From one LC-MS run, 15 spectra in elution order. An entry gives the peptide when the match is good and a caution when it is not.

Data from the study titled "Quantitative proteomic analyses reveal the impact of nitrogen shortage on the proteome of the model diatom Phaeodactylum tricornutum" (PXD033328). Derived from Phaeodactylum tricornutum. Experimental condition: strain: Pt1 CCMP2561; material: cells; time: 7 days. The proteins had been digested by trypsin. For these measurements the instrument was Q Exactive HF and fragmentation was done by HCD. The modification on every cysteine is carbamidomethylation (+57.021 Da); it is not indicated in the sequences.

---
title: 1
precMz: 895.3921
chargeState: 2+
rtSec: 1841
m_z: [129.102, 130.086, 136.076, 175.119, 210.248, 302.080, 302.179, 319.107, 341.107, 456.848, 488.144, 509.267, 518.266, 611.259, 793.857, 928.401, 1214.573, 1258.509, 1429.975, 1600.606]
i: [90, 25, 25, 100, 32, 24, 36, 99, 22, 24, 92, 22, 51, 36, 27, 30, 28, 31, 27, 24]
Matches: {"NGM(ox)VLSNEPGYYEDGK picked at isotope +1": "good"}
Assigned peaks: 319.107 b3, 129.102 y1-H2O, 611.259 y5, 1258.509 y11, 928.401 y8, 136.076 Imm-Y, 130.086 y1-NH3, 302.080 b3-NH3

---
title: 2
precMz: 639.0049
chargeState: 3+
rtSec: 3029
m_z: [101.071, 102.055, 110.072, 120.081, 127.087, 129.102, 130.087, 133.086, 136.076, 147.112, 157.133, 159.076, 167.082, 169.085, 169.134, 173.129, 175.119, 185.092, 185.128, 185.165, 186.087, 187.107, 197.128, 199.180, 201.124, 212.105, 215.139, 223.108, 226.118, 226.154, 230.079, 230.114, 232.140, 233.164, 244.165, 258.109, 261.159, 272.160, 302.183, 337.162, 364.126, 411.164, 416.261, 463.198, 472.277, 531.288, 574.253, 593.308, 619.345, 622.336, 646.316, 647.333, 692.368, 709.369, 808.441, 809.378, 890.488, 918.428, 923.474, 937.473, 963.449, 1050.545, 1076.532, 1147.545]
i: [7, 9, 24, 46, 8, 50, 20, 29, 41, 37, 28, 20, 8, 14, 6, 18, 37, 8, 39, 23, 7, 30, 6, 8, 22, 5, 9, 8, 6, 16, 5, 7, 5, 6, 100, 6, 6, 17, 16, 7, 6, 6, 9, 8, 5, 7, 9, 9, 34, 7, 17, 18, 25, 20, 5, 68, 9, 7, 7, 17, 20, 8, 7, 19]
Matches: {"QHDVLVLANDVSTSSTVK picked at isotope +2": "good"}
Assigned peaks: 129.102 y1-H2O, 147.112 y1, 692.368 b6, 110.072 Imm-H, 130.087 y1-NH3, 709.369 y7, 593.308 b5, 463.198 b4-NH3, 622.336 y6, 923.474 y9, 101.071 a1, 364.126 b3-NH3, 808.441 y8

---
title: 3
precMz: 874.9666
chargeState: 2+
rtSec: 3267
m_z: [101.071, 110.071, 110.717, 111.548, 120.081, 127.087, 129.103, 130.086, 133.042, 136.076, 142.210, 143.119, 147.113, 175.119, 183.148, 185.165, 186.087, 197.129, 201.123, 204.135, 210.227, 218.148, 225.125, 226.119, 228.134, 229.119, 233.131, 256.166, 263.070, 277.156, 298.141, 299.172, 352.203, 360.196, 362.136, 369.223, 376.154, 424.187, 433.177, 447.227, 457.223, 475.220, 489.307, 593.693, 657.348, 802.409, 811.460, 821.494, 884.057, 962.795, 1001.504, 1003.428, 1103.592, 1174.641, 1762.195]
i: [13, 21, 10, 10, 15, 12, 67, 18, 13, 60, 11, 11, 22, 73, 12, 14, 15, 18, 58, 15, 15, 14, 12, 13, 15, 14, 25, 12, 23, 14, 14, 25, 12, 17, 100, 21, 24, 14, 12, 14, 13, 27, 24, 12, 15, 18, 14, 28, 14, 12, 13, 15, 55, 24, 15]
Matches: {"VDM(ox)LVAGAGTGGTLTGIAK picked at isotope +1": "good"}
Assigned peaks: 362.136 b3, 129.103 y1-H2O, 201.123 y2-NH3, 1103.592 y13, 475.220 b4, 299.172 internal VAGA, 489.307 y5, 376.154 internal DM(ox)L, 1174.641 y14, 147.113 y1, 130.086 y1-NH3, 360.196 internal M(ox)LV, 228.134 internal VAG, 186.087 internal GAG, 447.227 a4, 218.148 y2

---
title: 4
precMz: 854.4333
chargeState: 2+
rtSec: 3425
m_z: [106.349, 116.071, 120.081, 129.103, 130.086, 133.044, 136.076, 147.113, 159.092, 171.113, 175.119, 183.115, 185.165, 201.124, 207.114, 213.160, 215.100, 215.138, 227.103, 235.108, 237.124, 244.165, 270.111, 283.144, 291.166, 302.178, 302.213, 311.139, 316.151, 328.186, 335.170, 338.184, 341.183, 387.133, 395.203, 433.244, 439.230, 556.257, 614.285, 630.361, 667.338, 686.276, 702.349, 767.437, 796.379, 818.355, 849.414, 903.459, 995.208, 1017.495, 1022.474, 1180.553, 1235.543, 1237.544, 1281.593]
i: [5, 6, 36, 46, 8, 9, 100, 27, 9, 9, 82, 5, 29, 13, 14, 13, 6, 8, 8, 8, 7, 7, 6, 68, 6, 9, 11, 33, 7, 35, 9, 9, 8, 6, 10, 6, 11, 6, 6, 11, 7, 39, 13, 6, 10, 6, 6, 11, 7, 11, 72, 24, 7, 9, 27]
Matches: {"VLDVTYNASN(deam)NELVR": "fair", "VLDVTYNASNN(deam)ELVR": "speculative", "VLDVTYN(deam)ASNNELVR": "speculative"}
Localization is not certain.
Assigned peaks, assuming the first: 136.076 Imm-Y, 175.119 y1, 328.186 b3, 185.165 a2, 1281.593 y11, 1180.553 y10, 213.160 b2, 630.361 y5, 1017.495 y9, 903.459 y8, 796.379 y14-NH3++, 316.151 internal DVT

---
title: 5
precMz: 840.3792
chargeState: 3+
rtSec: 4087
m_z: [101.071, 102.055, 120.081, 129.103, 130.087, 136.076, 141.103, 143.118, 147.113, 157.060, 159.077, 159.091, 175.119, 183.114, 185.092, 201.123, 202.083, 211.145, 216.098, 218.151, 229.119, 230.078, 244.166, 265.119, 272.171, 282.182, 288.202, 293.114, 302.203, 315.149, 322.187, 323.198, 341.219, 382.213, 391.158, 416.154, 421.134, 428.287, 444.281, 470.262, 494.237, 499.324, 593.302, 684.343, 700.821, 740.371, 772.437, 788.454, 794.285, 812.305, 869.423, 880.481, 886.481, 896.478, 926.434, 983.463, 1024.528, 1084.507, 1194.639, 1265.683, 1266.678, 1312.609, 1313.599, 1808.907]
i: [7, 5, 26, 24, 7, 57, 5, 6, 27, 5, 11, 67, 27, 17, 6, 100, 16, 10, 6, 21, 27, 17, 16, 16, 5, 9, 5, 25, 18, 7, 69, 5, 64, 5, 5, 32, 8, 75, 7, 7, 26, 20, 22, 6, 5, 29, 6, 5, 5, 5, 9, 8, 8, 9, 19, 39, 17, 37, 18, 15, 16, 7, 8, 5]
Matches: {"YESSMDVVSNASCTTNCLAPLAK picked at isotope +1": "fair", "YESSMDVVSN(deam)ASCTTNCLAPLAK": "speculative"}
The extra dalton could be deamidation or an isotope peak.
Assigned peaks, assuming the first: 201.123 y2-NH3, 428.287 y4, 136.076 Imm-Y, 147.113 y1, 293.114 b2, 129.103 y1-H2O, 218.151 y2, 499.324 y5, 265.119 a2, 282.182 internal LAP, 886.481 y8, 130.087 y1-NH3, 772.437 y7, 102.055 Imm-E, 812.305 b7

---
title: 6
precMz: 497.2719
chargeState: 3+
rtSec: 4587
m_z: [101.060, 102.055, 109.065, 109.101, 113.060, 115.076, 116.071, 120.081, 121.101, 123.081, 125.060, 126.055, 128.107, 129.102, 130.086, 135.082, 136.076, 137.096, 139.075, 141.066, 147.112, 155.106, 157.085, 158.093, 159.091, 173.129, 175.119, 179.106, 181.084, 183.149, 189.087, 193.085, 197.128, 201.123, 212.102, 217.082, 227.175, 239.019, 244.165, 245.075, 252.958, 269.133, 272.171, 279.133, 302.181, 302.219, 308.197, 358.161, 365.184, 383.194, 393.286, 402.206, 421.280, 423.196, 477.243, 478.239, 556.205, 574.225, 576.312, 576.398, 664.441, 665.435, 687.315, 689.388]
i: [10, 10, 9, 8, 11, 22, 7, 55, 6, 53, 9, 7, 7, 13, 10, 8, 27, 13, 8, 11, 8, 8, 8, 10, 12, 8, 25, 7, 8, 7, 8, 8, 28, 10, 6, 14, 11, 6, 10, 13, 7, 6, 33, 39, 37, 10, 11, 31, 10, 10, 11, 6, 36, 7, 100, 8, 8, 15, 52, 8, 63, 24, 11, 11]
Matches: {"SEIDEIILVGGSTR picked at isotope +1": "firm"}
Assigned peaks: 477.243 y5, 576.312 y6, 358.161 internal EID, 175.119 y1, 217.082 b2, 689.388 y7, 687.315 b6, 102.055 Imm-E, 158.093 y1-NH3, 189.087 a2, 402.206 y4-H2O

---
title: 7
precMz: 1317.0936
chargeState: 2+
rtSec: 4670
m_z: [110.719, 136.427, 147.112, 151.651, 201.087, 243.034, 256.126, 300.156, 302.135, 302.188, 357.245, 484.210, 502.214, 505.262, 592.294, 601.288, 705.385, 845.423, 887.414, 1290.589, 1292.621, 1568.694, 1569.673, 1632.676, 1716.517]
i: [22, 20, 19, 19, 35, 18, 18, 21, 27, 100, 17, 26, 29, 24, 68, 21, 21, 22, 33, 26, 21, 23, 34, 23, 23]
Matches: {"AEVSDVTNAIYDGADCVM(ox)LSGETAK picked at isotope +1": "good"}
Assigned peaks: 592.294 y6, 201.087 b2, 887.414 b9, 502.214 b5, 302.135 internal VSD, 484.210 b5-H2O, 505.262 y5, 1568.694 y15-CH4SO, 1632.676 y15, 601.288 b6, 300.156 b3, 705.385 y7, 147.112 y1

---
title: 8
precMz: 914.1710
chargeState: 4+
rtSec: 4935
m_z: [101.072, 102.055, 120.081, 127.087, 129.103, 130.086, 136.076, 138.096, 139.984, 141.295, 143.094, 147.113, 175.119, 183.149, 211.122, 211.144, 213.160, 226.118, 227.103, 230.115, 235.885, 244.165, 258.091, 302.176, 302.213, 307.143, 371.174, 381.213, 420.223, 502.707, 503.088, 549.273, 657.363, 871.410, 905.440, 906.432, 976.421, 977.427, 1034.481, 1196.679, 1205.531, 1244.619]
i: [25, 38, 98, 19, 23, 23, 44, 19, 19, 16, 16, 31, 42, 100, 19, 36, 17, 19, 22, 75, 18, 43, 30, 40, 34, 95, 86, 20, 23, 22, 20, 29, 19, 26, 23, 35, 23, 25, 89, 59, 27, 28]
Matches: {"YYEQHGEPLFSSHM(ox)IDLSEEPIEENIEICK picked at isotope +1": "good"}
Assigned peaks: 120.081 Imm-F, 307.143 y2, 1034.481 y8, 136.076 Imm-Y, 102.055 Imm-E, 147.113 y1, 549.273 y4, 1244.619 y10, 101.072 Imm-Q, 129.103 y1-H2O, 905.440 y7, 420.223 y3, 130.086 y1-NH3, 502.707 b8++

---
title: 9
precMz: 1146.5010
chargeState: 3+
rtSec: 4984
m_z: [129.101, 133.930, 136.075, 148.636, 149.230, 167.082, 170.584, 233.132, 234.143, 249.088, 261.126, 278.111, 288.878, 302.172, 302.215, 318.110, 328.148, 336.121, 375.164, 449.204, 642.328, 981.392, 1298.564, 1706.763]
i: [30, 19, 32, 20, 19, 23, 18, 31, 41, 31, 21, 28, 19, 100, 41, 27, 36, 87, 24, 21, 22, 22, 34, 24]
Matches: {"STM(ox)INYNPETVSTDYDECDRLYFEELSK picked at isotope +2": "tentative"}
Assigned peaks: 336.121 b3, 234.143 y2, 328.148 internal PET, 1298.564 y21++, 136.075 Imm-Y, 129.101 y1-H2O, 318.110 b3-H2O, 375.164 internal YNP, 449.204 b4

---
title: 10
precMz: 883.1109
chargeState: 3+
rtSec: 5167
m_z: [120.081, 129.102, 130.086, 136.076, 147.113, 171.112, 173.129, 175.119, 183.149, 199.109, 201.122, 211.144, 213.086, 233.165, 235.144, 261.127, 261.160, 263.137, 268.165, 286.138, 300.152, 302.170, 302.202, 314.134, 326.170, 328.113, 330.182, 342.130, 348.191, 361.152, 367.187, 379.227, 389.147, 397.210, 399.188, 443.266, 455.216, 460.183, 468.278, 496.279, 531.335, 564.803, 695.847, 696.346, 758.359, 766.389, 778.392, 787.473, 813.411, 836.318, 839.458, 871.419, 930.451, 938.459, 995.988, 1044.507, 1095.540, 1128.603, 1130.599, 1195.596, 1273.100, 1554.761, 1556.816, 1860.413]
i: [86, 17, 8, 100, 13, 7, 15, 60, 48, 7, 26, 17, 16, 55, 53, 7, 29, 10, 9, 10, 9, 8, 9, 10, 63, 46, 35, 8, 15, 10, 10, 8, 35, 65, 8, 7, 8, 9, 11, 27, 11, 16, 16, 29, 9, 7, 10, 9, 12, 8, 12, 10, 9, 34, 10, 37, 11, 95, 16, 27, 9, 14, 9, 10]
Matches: {"VYPLDAVFDAPDDVPDEIKENKR picked at isotope +2": "good"}
Assigned peaks: 136.076 Imm-Y, 1128.603 y9, 120.081 Imm-F, 397.210 internal PLDA, 326.170 internal PLD, 175.119 y1, 235.144 a2, 328.113 internal PDD, 496.279 internal PLDAV, 564.803 y9++, 1554.761 y13, 813.411 y14++, 286.138 internal DAV, 263.137 b2, 787.473 y6, 300.152 internal LDA, 455.216 internal PDEI, 342.130 internal PDE

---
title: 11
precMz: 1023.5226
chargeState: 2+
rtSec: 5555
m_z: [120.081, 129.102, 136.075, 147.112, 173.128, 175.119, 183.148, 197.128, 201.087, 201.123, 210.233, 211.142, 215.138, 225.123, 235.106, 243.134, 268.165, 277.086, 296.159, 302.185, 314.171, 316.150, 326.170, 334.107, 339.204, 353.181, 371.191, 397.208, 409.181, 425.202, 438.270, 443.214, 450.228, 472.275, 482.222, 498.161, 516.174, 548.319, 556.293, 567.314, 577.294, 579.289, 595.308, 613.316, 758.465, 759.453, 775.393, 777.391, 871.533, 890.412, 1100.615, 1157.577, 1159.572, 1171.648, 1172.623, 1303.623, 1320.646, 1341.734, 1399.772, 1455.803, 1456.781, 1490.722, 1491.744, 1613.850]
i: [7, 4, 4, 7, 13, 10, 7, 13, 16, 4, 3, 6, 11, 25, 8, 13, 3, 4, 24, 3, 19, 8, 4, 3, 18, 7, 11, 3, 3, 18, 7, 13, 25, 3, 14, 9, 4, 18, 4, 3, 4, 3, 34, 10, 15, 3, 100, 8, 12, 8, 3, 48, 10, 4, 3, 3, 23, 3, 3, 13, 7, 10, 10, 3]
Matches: {"(ac)-SIAELGIYPAVDPLDSTSR": "good"}
Assigned peaks: 775.393 y7, 1157.577 y11, 595.308 b6-H2O, 450.228 y4, 225.123 b2-H2O, 296.159 b3-H2O, 1320.646 y12, 314.171 b3, 425.202 b4-H2O, 201.087 internal AE, 443.214 b4, 243.134 b2, 371.191 internal AELG, 215.138 a2, 1490.722 y14, 175.119 y1, 613.316 b6, 890.412 y8, 316.150 internal LDS, 183.148 internal PL-CO, 211.142 internal PL, 136.075 Imm-Y, 556.293 b5, 326.170 internal DPL, 268.165 internal PAV, 1303.623 y12-NH3, 579.289 y11++

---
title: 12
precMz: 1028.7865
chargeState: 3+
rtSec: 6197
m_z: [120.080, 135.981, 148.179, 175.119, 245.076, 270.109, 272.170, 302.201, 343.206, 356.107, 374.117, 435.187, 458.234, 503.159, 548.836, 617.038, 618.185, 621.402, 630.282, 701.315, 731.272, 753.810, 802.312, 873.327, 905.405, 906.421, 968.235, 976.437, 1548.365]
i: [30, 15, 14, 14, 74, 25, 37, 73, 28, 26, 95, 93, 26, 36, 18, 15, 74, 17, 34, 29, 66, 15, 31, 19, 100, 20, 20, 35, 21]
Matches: {"MADDEDIAALVIDN(deam)GSGMCKAGFAGDDAPR picked at isotope +1": "fair", "MADDEDIAALVIDNGSGMCKAGFAGDDAPR picked at isotope +2": "speculative"}
The extra dalton could be deamidation or an isotope peak.
Assigned peaks, assuming the first: 905.405 y9, 272.170 y2, 976.437 y10, 630.282 y6, 120.080 Imm-F, 701.315 y7, 343.206 y3, 458.234 y4, 175.119 y1

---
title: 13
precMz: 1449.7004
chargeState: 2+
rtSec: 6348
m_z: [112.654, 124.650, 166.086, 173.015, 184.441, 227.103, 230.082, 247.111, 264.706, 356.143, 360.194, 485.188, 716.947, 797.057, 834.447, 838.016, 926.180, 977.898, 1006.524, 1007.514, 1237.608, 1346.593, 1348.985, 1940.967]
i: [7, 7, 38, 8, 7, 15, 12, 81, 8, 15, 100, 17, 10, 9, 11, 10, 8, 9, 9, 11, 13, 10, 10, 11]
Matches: {"VM(ox)LLPEEEPDTDYIMVATGTGIAPYR picked at isotope +1": "tentative"}
Assigned peaks: 360.194 b3, 247.111 b2, 485.188 internal PEEE, 356.143 internal PEE, 227.103 internal PE, 834.447 y8, 1006.524 y10

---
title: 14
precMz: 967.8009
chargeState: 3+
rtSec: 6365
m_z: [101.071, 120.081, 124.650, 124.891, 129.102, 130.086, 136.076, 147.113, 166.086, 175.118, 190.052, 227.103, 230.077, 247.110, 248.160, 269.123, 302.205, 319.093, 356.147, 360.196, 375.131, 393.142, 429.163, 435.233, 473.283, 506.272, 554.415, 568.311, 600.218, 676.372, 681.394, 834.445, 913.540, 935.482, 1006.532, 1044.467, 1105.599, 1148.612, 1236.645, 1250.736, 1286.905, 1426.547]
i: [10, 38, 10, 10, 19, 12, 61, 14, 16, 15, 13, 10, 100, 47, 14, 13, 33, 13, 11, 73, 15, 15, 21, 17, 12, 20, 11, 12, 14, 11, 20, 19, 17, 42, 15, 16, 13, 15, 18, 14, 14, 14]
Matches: {"VM(ox)LMPEENPDTDYIMVATGTGIAPYR picked at isotope +1": "good", "VM(ox)LMPEEN(deam)PDTDYIMVATGTGIAPYR": "speculative"}
The extra dalton could be deamidation or an isotope peak.
Assigned peaks, assuming the first: 360.196 b3, 136.076 Imm-Y, 247.110 b2, 935.482 y9, 429.163 internal PDTD, 506.272 y4, 834.445 y8, 1236.645 y12, 435.233 y3, 1006.532 y10, 175.118 y1, 1105.599 y11, 676.372 y6, 356.147 internal PEE

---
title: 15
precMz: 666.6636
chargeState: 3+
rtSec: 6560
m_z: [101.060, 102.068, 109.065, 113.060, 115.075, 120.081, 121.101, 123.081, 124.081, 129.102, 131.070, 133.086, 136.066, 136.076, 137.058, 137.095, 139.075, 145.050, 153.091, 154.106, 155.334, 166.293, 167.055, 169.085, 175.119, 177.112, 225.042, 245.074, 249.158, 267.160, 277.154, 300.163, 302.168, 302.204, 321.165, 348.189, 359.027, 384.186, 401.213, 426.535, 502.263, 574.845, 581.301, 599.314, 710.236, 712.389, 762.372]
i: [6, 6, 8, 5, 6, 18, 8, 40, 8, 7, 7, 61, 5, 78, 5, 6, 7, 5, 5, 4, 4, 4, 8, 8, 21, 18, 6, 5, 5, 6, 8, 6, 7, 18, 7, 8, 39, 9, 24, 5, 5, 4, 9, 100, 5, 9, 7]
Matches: {"IYALMDAVDEYIPTPER picked at isotope +2": "good"}
Assigned peaks: 599.314 y5, 136.076 Imm-Y, 401.213 y3, 175.119 y1, 581.301 y5-H2O, 384.186 y3-NH3, 712.389 y6, 348.189 b3, 277.154 b2, 300.163 y5++, 249.158 a2, 245.074 internal DE, 502.263 y4